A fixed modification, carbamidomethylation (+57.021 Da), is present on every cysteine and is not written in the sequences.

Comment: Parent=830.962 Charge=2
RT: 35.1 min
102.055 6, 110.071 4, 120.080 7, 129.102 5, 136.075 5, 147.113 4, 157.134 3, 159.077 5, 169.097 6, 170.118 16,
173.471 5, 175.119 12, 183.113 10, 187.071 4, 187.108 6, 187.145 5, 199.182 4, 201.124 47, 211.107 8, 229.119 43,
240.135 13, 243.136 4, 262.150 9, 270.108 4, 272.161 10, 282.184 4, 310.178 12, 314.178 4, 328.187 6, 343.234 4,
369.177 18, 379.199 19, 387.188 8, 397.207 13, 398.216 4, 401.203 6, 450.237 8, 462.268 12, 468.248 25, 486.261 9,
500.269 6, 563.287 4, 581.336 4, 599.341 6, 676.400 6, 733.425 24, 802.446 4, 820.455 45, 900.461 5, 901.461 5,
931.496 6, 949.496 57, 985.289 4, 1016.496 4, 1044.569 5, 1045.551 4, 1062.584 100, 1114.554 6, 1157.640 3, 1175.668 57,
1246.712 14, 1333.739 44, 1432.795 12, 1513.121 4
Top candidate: EVVSAIIESGK(hib)SLSR, probability 0.90
Mods: hydroxyisobutyrylation on K11
Elemental formula: C71H125N19O26
Theoretical neutral mass: 1659.9043 Da
Intensity explained: 76%
Protein: LanC-like protein 2 (Lancl2, Q9JJK2)
What each peak is:
ion	m/z
y(1)	175.12
y(2)	262.15
y(4)	462.27
y(5)	676.40
y(6)	733.43
y(7)	820.46
y(8)	949.50
y(9)	1062.58
y(10)	1175.67
y(11)	1246.71
y(12)	1333.74
y(13)	1432.80
b(2)	229.12
b(3)	328.19
b(5)	486.26
b(6)	599.34
y(7)-H2O	802.45
y(8)-H2O	931.50
y(9)-H2O	1044.57
y(9)-NH3	1045.55
b(2)-H2O	211.11
b(3)-H2O	310.18
b(4)-H2O	397.21
b(5)-H2O	468.25
b(6)-H2O	581.34
a(1)	102.06
a(2)	201.12
int(SA)	159.08
int(VS-H2O)	169.10
int(VS)	187.11
int(IE)	243.14
int(GK(hib))	272.16
int(IESG)	387.19

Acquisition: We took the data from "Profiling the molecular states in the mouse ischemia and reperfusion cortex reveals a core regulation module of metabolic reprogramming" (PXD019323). Source organism: Mus musculus. Enzyme used for proteolysis: trypsin. Acquisition details: instrument Q Exactive Plus, fragmentation HCD.